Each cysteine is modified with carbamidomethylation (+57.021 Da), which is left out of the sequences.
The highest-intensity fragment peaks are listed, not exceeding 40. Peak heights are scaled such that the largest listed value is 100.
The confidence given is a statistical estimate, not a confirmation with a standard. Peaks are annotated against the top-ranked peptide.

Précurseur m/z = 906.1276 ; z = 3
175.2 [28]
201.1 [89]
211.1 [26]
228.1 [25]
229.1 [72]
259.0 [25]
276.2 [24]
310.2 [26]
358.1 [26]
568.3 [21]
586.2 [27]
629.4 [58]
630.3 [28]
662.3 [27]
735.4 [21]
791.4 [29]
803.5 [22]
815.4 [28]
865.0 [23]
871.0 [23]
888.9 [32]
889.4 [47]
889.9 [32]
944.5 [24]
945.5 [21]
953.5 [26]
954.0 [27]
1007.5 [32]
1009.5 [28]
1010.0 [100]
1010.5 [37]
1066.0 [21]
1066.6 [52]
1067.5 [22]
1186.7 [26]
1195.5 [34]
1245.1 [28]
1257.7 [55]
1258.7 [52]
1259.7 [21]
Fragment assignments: y1 +R 175.2; y7 803.5; y11 1257.7; y11^2 629.4; y14^2 +QED 815.4; y15^2 +F 889.4; y17^2 +LQ 1009.5; y18^2 +I 1066.0; y20^2 +Q[Deamidated]E 1195.5; b2 +EV 229.1; b5 +VQ[Deamidated]E 586.2; y3-NH3 358.1; b2-H2O 211.1; b3-H2O 310.2; b5-H2O 568.3; a2 201.1; y11+i 1258.7
Potential peptides: {"EVVQ[Deamidated]EILQFQEDPQTKEEVASLR": "40%", "EVVQEILQ[Deamidated]FQEDPQTKEEVASLR": "30%", "EVVQEILQFQ[Deamidated]EDPQTKEEVASLR": "15%"}
Too few site-determining ions to place the modification firmly.
Protein's organism: Homo sapiens

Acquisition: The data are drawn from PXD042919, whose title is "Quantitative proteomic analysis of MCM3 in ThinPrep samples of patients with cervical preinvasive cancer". In terms of species, the sample is from Homo sapiens. For digestion, trypsin was used. The fragment scans are low resolution (about ±0.5 m/z).